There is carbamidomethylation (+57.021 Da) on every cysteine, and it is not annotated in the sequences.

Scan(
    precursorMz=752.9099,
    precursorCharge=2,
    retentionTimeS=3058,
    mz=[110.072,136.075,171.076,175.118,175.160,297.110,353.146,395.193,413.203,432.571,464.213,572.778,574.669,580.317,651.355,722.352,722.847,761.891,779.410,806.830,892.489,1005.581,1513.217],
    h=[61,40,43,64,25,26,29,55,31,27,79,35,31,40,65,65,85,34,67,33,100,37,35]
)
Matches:
#1 [Gln->pyro-Glu]-QTVTSLLQAGYKGR (prob. 98%)
Modifications: cyclisation to pyroglutamate on the N-terminus | Formula: C66H109N19O21 | Precursor mass error: +0.5 ppm | Explained intensity: 45% | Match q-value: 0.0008 | Neutral mass: 1503.805 Da
Explained peaks:
136.075 → imm(Y)
175.118 → y1
395.193 → b4-H2O
413.203 → b4
580.317 → y5
651.355 → y6
779.410 → y7
892.489 → y8
1005.581 → y9

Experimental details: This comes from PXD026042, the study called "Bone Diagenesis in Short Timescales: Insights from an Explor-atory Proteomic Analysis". Organism(s): Rattus rattus. Conditions of this sample: material: limb bone; extract: acid-insoluble guanidine hydrochloride extract. For digestion, trypsin was used. MS instrument: Q Exactive HF.